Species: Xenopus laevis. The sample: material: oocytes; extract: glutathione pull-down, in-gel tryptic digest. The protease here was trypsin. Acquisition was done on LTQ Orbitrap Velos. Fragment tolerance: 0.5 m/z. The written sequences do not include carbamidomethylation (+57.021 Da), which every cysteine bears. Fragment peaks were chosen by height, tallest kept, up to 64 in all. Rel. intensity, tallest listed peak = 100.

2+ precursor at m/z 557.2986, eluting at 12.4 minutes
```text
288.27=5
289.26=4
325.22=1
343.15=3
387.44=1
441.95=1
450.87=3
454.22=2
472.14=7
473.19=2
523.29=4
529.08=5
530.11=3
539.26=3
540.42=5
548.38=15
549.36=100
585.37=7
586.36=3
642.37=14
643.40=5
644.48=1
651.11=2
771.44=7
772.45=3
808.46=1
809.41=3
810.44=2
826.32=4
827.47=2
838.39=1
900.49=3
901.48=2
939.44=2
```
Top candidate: DSTQPIPSIR
Assignment confidence: 95%
Not ruled out: none
Chemical formula: C47H80N14O17
Explained intensity: 33%
Bond coverage: 4 of 9
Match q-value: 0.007
Source protein: G protein-regulated inducer of neurite outgrowth 3 (gprin3.S, A0A1L8HME8)
Precursor neutral mass: 1112.583 Da
Order not shown by the fragments: D1-P5, P7-S8
Fragment matches:
ion	m/z
y2+	288.27
y4+	472.14
y4+ isotope	473.19
b5+	529.08
precursor-H2O++	548.38
y5+	585.37
y5+ isotope	586.36
b6+	642.37
b6+ isotope	643.40
b8-NH3+	809.41
b8+	826.32
b8+ isotope	827.47
b9+	939.44